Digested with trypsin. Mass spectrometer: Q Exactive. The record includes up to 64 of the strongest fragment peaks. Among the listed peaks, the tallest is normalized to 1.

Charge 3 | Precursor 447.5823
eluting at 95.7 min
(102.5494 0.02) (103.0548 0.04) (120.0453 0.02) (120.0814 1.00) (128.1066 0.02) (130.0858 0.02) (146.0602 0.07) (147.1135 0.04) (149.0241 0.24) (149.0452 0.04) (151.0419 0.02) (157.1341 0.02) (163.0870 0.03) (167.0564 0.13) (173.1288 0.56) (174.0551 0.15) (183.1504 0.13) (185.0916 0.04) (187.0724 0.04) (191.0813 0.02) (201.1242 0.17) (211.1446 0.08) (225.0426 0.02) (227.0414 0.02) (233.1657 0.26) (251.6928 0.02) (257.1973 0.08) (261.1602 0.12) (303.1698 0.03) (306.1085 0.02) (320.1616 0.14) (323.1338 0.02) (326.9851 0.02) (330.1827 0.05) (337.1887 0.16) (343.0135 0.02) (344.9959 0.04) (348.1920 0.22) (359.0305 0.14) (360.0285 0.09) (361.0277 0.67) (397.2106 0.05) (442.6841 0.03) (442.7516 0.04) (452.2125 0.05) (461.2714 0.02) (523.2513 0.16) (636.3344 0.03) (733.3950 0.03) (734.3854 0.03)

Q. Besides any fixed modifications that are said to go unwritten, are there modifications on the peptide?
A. Yes. Present: oxidation to kynurenine on W10.

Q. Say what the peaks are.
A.
y1 +K	147.11
y2 +W(kyn)	337.19
y3 +D	452.21
y4 +A	523.25
y5 +L	636.33
y6 +P	733.40
b2 +SL	201.12
b3 +F	348.19
b4 +L	461.27
y1-NH3	130.09
y2-NH3	320.16
b3-H2O	330.18
a2	173.13
int(PL-CO)	183.15
int(AD)	187.07
int(PL)	211.14
int(LF-CO)	233.17
int(LF)	261.16
int(DW(kyn))	306.11
int(PLAD)	397.21
immonium F	120.08

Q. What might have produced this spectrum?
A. SLFLFPLADW(kyn)K [0.90]

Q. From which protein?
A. Uncharacterized protein (HMPREF9195_00473, A0AA87TFP1, Treponema medium), residues 104 to 114.

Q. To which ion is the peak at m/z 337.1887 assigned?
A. The peak at m/z 337.1887 belongs to y2, i.e. the last 2 residues (WK), charge 1+.

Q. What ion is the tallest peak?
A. That's immonium F at m/z 120.0814, in other words the immonium ion of phenylalanine.

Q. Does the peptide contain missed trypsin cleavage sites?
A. There are none.